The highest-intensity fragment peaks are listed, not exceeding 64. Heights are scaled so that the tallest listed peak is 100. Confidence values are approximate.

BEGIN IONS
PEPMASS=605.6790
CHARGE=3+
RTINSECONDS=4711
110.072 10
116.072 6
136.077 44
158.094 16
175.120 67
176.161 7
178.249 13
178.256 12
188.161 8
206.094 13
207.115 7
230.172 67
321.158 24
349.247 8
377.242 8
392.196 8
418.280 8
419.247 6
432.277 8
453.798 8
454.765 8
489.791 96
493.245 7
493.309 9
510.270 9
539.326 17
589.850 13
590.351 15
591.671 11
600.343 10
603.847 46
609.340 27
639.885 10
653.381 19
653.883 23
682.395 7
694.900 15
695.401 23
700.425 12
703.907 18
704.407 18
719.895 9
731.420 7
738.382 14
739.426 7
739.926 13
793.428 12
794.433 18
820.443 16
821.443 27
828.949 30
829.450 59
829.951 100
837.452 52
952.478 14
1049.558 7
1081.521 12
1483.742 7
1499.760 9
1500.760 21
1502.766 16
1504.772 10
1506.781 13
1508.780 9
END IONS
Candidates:
1. [+229.1629]-FK[+229.1629]EDVEVTAYR (99%)
PTMs: a TMT 6/10/11-plex tag on the N-terminus and a TMT 6/10/11-plex tag on K2
Elemental formula: C77[13C]8H133N17[15N]2O24
Peak annotations:
* 136.08 = Y immonium
* 158.09 = y1-NH3
* 175.12 = y1
* 230.17 = tag ion
* 321.16 = y2-NH3
* 349.25 = a1
* 377.24 = b1
* 392.20 = y3-NH3
* 432.28 = b3²⁺
* 489.79 = b4²⁺
* 493.25 = y4-NH3
* 510.27 = y4
* 539.33 = b5²⁺
* 603.85 = b6²⁺
* 609.34 = y5
* 653.38 = b7²⁺
* 653.88 = b7²⁺+i
* 694.90 = b8-H2O²⁺
* 695.40 = b8-H2O²⁺+i
* 703.91 = b8²⁺
* 704.41 = b8²⁺+i
* 719.90 = y10²⁺
* 738.38 = y6
* 739.43 = b9²⁺
* 837.45 = y7
* 952.48 = y8
* 1081.52 = y9

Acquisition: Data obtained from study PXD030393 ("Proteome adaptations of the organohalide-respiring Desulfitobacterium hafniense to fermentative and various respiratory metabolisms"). Material from Desulfitobacterium hafniense DCB-2 was analysed. Recorded for this sample: strain: DCB-2; material: cells; extract: OFF-Gel peptide fraction; fraction: 03. Peptides were produced with trypsin as the protease. MS2 spectra: HCD, acquired on Orbitrap Fusion Lumos.